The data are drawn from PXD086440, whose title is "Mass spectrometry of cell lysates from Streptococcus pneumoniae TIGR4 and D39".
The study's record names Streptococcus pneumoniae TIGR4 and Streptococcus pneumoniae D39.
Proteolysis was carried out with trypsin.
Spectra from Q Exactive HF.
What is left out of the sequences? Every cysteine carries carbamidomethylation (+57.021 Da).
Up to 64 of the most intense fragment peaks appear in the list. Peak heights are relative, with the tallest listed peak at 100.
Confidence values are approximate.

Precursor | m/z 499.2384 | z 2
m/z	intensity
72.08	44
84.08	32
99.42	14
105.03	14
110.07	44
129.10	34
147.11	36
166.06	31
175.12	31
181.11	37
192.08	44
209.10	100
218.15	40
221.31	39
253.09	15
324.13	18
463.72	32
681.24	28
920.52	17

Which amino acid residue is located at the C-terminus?
K = lysine.

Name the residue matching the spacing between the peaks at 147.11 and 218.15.
It works out to 71.04, which fits alanine (A) (residue mass 71.04).

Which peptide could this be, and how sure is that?
AHDENNVAK 0.99

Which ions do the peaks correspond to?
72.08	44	immonium V
84.08	32	immonium K-NH3
99.42	14	?
105.03	14	?
110.07	44	immonium H
129.10	34	y1-H2O
147.11	36	y1
166.06	31	?
175.12	31	?
181.11	37	a2
192.08	44	?
209.10	100	b2
218.15	40	y2
221.31	39	?
253.09	15	int(HD)
324.13	18	b3
463.72	32	y8++
681.24	28	?
920.52	17	?

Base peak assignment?
The peak at m/z 209.10 is b2: the first 2 residues (AH), charge 1+.